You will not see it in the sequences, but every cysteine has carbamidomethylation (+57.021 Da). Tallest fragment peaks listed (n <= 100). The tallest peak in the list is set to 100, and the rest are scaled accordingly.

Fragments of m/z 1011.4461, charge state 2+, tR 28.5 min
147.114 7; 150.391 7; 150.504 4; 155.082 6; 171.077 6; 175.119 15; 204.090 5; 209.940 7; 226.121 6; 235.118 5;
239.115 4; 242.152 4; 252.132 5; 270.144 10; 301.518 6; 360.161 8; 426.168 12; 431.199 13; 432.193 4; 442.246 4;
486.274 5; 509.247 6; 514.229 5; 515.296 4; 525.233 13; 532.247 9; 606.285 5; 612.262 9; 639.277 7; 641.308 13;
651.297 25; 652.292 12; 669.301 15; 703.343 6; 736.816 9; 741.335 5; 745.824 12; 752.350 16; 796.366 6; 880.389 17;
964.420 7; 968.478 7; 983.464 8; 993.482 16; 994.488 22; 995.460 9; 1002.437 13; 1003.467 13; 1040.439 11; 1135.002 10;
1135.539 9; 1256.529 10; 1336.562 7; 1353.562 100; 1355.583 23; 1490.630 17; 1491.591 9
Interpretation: (+27.99)-FSPATHPSEGLEENYCR 75%; or FS(+27.99)PATHPSEGLEENYCR 10%
Protein match: Plasminogen (PLG, P00747); Protein positions: 137-153; Observed mass: 2020.878 Da
Labelled peaks (first sequence):
mz,ion
175.119,y_1
612.262,y_4
1040.439,y_8
1256.529,y_10
1353.562,y_11
1490.630,y_12
745.824,y_12++
880.389,y_15++
360.161,b_3
431.199,b_4
532.247,b_5
669.301,b_6
1336.562,y_11-NH3
736.816,y_12-H2O++
514.229,b_5-H2O
651.297,b_6-H2O
964.420,b_9-H2O
641.308,a_6
1002.437,parent-H2O++
235.118,internal HP
239.115,internal TH
270.144,internal PAT

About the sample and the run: The sample was taken from Homo sapiens. Peptides were produced with trypsin as the protease. Note that the data were acquired on Q Exactive HF with HCD fragmentation.